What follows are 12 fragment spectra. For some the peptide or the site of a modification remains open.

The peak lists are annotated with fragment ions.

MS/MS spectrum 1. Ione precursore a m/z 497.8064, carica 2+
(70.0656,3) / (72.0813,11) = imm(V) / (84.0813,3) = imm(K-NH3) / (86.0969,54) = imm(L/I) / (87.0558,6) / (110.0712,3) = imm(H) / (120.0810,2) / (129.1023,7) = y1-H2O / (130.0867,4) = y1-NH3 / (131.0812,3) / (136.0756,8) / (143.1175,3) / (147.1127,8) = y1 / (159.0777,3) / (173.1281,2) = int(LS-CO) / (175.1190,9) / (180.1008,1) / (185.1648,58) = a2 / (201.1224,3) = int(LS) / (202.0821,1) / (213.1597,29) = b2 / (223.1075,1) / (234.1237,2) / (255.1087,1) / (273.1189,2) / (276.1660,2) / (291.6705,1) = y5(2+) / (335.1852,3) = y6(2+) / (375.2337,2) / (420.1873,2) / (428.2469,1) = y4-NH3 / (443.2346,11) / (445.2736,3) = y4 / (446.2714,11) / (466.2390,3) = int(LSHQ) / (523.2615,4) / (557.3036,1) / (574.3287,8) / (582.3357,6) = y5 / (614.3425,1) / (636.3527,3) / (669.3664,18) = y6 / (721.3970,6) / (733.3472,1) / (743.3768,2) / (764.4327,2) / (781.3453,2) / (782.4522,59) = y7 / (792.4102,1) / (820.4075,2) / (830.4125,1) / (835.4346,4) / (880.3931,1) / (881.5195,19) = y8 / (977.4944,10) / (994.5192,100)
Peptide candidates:
- IVLSHQGIK, 99%
Modifications: none
Calculated mass: 993.5971 Da
Bonds covered: 6 of 8
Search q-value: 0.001

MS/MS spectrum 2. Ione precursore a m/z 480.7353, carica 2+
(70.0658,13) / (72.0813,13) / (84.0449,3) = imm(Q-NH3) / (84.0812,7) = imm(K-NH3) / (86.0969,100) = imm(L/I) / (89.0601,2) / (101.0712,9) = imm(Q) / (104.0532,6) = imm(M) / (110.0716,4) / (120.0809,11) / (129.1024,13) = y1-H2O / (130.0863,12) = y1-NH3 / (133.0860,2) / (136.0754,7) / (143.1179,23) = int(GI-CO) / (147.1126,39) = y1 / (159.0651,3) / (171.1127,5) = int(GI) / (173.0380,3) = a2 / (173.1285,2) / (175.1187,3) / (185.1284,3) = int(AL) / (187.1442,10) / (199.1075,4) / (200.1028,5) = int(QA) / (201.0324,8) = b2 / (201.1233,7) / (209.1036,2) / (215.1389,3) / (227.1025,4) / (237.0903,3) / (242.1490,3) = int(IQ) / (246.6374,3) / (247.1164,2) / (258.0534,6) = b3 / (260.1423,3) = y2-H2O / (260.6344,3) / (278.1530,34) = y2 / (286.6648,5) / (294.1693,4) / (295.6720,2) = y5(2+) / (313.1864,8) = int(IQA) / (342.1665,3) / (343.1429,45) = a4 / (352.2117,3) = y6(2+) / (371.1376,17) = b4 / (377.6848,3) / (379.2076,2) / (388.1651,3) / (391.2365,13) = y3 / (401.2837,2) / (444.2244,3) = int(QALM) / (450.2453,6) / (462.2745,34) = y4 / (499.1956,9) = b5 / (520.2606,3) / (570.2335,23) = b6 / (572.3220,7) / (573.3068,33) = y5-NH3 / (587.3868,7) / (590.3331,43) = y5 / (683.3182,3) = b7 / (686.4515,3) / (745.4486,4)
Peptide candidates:
- C(pyrocam)GGIQALMK, 75%

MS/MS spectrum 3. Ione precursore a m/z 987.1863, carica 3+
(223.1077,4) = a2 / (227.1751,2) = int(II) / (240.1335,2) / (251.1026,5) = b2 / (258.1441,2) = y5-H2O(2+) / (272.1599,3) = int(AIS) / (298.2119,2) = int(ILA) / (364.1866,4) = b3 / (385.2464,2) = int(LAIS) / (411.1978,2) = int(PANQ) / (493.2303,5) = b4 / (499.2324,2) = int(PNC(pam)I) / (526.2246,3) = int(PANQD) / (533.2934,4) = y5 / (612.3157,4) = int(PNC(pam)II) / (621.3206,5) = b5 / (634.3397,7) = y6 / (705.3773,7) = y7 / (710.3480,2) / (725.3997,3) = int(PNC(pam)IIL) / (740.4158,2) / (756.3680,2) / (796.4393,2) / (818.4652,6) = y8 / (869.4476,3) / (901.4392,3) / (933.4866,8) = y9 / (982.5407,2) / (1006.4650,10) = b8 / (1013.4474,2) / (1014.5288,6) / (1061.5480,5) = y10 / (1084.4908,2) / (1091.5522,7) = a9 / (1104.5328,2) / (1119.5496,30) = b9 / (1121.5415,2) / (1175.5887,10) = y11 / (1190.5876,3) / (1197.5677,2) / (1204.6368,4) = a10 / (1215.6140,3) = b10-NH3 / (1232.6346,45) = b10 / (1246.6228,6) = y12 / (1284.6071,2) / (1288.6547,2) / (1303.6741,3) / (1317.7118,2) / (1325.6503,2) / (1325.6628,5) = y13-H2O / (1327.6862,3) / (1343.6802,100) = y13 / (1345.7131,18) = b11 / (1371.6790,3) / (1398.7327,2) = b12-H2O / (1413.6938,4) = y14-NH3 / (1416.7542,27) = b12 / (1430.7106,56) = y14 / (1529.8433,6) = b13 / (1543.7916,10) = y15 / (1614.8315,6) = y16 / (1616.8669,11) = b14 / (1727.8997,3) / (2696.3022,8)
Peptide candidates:
- SYIEKPNC(pam)IILAISPANQDLATSDAIK, 70%

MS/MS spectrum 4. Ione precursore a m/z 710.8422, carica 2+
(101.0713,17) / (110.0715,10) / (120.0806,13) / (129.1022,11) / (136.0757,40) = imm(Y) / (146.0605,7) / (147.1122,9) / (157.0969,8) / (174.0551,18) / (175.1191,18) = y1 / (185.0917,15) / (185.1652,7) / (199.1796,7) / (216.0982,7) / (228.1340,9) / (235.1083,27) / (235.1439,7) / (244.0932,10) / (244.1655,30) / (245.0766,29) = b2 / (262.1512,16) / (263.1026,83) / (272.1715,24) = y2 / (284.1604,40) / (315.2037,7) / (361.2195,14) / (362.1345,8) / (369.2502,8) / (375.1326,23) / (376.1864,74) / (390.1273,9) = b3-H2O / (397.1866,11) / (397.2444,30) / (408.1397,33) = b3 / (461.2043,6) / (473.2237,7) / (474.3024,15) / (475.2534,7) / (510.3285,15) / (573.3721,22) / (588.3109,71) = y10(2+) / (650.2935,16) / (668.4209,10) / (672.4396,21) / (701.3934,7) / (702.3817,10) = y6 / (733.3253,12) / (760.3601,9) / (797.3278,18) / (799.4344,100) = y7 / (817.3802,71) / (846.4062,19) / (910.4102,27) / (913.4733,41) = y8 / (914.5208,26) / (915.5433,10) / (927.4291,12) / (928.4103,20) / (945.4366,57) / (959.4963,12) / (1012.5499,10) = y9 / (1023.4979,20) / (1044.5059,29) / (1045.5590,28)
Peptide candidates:
- EDYVNPSTLEPR with an M+1 precursor, 98%
Modifications: none
Calculated mass: 1418.6678 Da
Bonds covered: 7 of 11
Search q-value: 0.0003
Further peaks fit a co-eluting peptide: DFIVQGGDPTGTGR [z=2] - 263.10 b2, 376.19 b3, 475.25 b4, 760.36 y8, 817.38 y9, 945.44 y10, 1044.51 y11

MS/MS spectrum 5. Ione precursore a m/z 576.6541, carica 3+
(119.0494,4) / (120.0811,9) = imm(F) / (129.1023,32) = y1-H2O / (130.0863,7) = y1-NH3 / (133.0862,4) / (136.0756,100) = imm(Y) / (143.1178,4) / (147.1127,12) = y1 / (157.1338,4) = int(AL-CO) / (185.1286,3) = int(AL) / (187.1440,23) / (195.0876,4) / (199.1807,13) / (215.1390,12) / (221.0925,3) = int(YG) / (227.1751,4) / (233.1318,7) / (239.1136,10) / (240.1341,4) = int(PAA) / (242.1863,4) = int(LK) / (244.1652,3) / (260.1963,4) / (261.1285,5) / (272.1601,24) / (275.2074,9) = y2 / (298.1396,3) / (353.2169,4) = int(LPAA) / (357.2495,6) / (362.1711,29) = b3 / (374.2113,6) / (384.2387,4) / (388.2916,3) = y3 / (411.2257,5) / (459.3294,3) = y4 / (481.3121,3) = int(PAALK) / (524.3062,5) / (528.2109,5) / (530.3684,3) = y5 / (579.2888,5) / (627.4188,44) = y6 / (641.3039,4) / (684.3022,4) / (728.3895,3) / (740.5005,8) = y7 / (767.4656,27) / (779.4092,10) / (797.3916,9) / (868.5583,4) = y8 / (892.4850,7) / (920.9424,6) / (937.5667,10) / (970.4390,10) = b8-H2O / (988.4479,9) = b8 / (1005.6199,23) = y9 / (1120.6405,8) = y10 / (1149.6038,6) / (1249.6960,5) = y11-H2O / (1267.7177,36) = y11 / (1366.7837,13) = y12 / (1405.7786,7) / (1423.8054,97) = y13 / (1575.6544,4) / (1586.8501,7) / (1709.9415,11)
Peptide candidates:
- (fo)-IYGVFDHQLPAALKK, 85%
Modifications: formylation on the N-terminus
Calculated mass: 1726.9406 Da
Bonds covered: 13 of 14
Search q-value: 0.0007
Taxon: Arabidopsis thaliana

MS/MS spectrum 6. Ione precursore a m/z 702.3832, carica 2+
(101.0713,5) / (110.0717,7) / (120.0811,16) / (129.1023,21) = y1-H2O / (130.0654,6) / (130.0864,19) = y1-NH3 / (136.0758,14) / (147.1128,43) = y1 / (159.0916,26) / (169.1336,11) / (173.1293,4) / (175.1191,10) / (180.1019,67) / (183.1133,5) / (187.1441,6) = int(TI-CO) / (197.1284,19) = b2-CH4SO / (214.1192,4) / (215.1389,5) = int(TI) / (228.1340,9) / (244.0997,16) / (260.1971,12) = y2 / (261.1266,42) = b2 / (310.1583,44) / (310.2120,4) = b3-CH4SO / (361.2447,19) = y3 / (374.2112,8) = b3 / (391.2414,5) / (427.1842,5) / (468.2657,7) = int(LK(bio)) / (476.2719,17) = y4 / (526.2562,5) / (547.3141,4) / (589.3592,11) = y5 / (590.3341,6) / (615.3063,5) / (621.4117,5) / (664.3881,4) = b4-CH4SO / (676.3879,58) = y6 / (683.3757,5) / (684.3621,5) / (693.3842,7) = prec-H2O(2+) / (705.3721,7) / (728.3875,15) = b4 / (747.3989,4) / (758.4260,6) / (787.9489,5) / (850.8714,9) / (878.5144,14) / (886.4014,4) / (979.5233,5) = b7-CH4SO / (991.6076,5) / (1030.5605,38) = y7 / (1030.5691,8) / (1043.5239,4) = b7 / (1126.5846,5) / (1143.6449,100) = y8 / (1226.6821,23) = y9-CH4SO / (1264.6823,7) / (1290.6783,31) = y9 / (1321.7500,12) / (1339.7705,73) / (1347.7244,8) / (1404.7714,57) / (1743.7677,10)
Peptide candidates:
- LM(ox)LK(bio)SLDTIK, 90%
Modifications: oxidation on M2 and biotinylation on K4
Calculated mass: 1402.7564 Da
Bonds covered: 9 of 9
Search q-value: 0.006

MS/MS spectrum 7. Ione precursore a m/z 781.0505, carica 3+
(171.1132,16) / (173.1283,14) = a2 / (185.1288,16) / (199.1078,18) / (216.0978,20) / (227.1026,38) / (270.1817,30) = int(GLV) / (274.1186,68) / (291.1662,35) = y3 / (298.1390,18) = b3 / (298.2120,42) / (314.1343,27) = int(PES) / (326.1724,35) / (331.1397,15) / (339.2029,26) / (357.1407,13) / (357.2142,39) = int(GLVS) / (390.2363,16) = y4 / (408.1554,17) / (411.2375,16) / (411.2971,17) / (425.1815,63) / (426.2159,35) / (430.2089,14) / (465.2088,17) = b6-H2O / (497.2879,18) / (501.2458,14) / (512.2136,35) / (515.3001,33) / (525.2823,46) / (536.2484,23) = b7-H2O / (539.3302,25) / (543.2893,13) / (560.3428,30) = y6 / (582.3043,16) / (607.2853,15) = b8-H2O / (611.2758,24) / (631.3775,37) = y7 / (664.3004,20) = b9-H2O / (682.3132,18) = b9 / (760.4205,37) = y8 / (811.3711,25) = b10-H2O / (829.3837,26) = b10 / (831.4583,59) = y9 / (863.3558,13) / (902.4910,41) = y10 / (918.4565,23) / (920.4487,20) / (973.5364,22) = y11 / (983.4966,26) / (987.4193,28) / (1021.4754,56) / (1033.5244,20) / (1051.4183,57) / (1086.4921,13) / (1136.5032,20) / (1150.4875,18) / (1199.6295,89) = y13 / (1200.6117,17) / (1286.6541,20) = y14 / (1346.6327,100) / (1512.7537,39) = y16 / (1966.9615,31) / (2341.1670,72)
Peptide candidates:
- SID(-h2o)GGAAAGFPESPEAAAEAGLVSGK, 75%
- S(-h2o)IDGGAAAGFPESPEAAAEAGLVSGK, 10%
These differ only in where the modification sits.

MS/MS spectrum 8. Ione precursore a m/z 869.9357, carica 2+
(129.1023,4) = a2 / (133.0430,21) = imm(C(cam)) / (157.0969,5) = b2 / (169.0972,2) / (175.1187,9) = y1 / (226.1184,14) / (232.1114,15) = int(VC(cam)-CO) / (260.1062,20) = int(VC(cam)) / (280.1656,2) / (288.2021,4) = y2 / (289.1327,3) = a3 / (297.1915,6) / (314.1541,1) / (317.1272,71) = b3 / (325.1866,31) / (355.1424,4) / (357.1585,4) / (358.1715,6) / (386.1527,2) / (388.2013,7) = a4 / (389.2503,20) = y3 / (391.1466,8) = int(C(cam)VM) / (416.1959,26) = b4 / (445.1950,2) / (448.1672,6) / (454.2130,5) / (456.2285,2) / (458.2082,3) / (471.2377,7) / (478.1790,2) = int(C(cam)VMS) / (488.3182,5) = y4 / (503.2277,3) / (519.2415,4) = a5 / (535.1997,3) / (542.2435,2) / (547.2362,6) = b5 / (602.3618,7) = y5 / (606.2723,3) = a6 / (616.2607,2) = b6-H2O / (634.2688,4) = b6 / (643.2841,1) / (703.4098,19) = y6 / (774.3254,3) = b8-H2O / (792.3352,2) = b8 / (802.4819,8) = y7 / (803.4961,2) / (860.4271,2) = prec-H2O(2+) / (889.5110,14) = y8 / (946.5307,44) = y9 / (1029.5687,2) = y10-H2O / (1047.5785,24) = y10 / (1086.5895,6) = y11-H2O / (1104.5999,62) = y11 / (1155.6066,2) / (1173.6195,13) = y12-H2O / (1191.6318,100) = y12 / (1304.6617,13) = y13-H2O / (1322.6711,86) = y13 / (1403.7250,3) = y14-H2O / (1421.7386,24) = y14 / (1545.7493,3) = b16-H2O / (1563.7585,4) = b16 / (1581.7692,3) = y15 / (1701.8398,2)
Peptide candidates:
- GVC(cam)VMSGTGSVTNVTIR with an M+1 precursor, 99%
Modifications: carbamidomethylation on C3
Calculated mass: 1736.8549 Da
Bonds covered: 15 of 16
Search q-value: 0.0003

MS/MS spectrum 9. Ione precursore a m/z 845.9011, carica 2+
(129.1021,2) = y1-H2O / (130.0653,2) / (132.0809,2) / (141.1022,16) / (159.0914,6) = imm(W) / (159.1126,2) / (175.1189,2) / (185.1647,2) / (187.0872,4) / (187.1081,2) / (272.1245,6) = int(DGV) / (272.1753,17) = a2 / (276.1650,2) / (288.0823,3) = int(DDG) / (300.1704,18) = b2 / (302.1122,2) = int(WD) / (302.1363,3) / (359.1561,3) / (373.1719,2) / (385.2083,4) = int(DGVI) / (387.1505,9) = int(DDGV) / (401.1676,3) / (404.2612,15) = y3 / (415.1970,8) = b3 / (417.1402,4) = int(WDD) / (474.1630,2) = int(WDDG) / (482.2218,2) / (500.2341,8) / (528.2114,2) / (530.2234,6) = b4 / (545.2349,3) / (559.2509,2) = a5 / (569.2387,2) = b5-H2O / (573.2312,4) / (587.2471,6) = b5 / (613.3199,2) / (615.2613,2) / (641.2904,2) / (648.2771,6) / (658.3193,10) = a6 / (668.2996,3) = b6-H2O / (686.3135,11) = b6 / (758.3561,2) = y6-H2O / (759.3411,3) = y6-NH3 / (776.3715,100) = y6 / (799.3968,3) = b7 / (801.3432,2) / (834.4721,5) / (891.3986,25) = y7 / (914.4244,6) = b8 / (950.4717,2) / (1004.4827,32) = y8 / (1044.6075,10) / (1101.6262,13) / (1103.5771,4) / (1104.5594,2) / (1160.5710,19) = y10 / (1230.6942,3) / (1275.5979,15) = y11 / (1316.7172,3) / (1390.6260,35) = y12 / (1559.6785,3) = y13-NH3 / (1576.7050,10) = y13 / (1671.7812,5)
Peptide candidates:
- LWDDGVIDPC(cam)DTRK with an M+1 precursor, 99%
Modifications: carbamidomethylation on C10
Calculated mass: 1688.7828 Da
Bonds covered: 9 of 13
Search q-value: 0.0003

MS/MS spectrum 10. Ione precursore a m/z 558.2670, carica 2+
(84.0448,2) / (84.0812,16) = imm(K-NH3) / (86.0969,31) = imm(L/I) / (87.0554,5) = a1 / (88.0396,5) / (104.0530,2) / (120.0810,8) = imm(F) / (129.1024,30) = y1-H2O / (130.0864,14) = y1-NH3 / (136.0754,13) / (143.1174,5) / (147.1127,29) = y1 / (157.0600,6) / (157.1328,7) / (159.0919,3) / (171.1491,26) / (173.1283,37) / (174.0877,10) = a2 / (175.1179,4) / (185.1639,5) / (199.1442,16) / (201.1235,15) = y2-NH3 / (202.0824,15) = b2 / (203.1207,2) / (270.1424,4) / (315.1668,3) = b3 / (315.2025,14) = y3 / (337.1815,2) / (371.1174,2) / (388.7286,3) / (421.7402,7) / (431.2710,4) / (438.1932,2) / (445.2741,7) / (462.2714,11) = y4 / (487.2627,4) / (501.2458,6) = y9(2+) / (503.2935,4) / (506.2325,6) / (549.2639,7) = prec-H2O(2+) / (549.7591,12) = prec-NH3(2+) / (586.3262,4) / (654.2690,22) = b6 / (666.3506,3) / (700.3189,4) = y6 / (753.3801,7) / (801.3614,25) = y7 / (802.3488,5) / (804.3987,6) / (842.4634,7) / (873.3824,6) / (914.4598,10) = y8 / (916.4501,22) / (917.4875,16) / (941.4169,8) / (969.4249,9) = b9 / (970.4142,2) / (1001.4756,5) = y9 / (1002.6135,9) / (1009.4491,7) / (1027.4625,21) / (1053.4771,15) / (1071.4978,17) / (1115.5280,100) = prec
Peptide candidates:
- NSLTTDFPAK plus a sodium ion in place of a proton (+21.982 Da), site not determined, 90%

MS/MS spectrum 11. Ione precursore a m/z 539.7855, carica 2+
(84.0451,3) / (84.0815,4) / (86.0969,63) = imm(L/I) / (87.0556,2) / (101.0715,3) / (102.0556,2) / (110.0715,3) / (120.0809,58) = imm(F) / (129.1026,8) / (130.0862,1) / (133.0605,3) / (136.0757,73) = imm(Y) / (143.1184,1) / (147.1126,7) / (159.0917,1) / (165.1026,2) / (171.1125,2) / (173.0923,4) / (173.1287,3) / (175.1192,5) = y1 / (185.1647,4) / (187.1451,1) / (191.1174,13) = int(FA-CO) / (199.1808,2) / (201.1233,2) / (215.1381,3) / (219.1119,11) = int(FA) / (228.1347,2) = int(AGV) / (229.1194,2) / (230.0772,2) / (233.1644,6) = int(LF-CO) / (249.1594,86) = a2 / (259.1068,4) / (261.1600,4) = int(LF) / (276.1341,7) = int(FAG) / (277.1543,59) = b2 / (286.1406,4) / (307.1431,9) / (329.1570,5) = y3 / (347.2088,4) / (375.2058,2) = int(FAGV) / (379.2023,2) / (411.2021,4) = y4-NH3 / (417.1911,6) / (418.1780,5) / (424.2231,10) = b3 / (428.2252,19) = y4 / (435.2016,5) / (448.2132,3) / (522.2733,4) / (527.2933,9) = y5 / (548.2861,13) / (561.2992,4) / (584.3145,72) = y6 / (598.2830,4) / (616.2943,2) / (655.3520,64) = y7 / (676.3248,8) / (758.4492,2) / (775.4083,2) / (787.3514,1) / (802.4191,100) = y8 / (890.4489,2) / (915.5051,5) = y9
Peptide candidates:
- YLFAGVVD(-h2o)GR, 85%
Modifications: dehydration on D8
Calculated mass: 1077.5607 Da
Bonds covered: 8 of 9
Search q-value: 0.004

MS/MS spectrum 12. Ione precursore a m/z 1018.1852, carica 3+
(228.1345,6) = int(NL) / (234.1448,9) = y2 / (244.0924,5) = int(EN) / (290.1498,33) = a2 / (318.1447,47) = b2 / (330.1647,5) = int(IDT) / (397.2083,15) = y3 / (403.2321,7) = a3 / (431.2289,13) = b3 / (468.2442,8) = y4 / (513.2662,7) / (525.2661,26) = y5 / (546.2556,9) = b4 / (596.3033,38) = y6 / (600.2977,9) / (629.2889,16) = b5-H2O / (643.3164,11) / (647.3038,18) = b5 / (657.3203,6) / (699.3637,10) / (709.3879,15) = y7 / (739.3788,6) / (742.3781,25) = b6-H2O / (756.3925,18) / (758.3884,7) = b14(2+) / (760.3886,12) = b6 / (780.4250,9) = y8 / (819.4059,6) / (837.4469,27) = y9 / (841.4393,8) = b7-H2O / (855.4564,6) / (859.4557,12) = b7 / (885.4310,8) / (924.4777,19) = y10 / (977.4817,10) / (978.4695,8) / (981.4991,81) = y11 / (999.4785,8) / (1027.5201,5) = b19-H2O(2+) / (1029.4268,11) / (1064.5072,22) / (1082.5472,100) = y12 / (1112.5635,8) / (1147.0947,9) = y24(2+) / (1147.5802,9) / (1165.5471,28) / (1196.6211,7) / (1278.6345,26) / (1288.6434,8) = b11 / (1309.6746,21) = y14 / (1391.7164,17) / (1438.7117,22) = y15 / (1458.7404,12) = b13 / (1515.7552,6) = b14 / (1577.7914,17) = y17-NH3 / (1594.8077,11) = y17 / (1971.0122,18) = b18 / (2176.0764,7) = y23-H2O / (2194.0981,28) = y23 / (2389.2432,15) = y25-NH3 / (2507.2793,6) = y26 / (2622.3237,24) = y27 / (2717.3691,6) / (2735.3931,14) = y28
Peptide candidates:
- W(diox)VIDTIVGKEDGIGVENLTGSGAIAGAYSK, 85%
Modifications: dioxidation on W1
Calculated mass: 3051.5401 Da
Bonds covered: 22 of 29
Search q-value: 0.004

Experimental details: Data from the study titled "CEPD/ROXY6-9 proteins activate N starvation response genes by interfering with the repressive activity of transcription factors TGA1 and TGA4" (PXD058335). Organism of origin: Arabidopsis thaliana. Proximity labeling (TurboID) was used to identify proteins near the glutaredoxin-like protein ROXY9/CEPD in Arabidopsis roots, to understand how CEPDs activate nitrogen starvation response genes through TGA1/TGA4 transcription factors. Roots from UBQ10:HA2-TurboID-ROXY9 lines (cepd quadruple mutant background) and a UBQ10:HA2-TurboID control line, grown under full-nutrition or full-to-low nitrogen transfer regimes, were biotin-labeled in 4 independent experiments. Cleavage enzyme: trypsin. Data acquired on Q Exactive HF. Note that fragments of known charge are reported as if singly charged.